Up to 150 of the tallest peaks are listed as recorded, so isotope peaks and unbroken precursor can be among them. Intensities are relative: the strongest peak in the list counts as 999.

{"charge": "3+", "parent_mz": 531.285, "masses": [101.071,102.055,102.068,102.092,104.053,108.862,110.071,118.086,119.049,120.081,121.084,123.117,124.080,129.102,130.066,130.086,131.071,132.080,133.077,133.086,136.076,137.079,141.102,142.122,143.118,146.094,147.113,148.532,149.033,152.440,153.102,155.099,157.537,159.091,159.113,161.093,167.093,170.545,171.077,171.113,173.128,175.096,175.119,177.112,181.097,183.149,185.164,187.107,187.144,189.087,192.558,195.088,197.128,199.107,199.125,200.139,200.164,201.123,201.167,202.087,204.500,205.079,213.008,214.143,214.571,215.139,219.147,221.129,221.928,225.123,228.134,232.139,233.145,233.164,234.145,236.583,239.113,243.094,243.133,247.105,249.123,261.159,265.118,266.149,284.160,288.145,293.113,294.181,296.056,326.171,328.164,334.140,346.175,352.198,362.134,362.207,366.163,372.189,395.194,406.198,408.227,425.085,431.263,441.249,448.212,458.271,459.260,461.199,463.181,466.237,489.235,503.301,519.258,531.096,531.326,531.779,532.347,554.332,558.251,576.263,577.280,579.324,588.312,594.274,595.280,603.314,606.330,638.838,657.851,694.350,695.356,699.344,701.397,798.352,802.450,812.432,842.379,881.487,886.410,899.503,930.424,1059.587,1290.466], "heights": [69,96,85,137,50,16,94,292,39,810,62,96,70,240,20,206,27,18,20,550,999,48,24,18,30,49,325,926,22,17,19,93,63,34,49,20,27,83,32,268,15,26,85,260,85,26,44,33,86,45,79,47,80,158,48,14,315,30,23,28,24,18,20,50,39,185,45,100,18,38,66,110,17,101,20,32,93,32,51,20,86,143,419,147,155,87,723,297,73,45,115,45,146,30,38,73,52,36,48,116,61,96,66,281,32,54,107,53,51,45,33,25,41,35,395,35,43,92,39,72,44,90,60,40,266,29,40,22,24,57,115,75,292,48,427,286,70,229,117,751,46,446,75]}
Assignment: YEITSVPTFLFFK
Conf.: very strong, 99%
Alternatives: none close
Modifications: none | Elemental formula: C80H114N14O20 | Calculated monoisotopic mass: 1590.8334 Da | Matched intensity: 53% | Organism: Danio rerio | Precursor neutral mass: 1590.833 Da
What each peak is: 147.113 is y1+ | 294.181 is y2+ | 441.249 is y3+ | 221.129 is y3++ | 554.332 is y4+ | 701.397 is y5+ | 802.450 is y6+ | 899.503 is y7+ | 293.113 is b2+ | 406.198 is b3+ | 594.274 is b5+ | 129.102 is y1-H2O+ | 130.086 is y1-NH3+ | 881.487 is y7-H2O+ | 489.235 is b4-H2O+ | 576.263 is b5-H2O+ | 265.118 is a2+ | 159.113 is internal-SV-CO | 161.093 is internal-TS-CO | 171.077 is internal-TS-H2O | 171.113 is internal-PT-CO | 181.097 is internal-PT-H2O | 187.107 is internal-SV | 187.144 is internal-IT-CO | 189.087 is internal-TS | 197.128 is internal-VP | 199.107 is internal-PT | 215.139 is internal-IT | 225.123 is internal-EI-H2O | 233.164 is internal-FL-CO | 243.133 is internal-EI | 249.123 is internal-TF | 261.159 is internal-FL | 266.149 is internal-SVP-H2O | 284.160 is internal-SVP | 328.164 is internal-PTF-H2O | 346.175 is internal-PTF | 362.207 is internal-TFL | 408.227 is internal-FLF | 459.260 is internal-PTFL | 606.330 is internal-PTFLF | 102.055 is imm(E) | 120.081 is imm(F) | 136.076 is imm(Y) | 121.084 is imm(F) iso1 | 137.079 is imm(Y) iso1

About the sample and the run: The biological material was derived from Danio rerio. 25 larval heads lysed in LYSE buffer with beads and sonication; iST kit (PreOmics) digestion; C18 nano-LC (Ultimate 3000 RSLCnano) on Q Exactive, HCD; MaxQuant label-free quantification. Proteins were digested with trypsin. The data come from Q Exactive. The software merged each recognised isotope cluster into one peak at charge 1.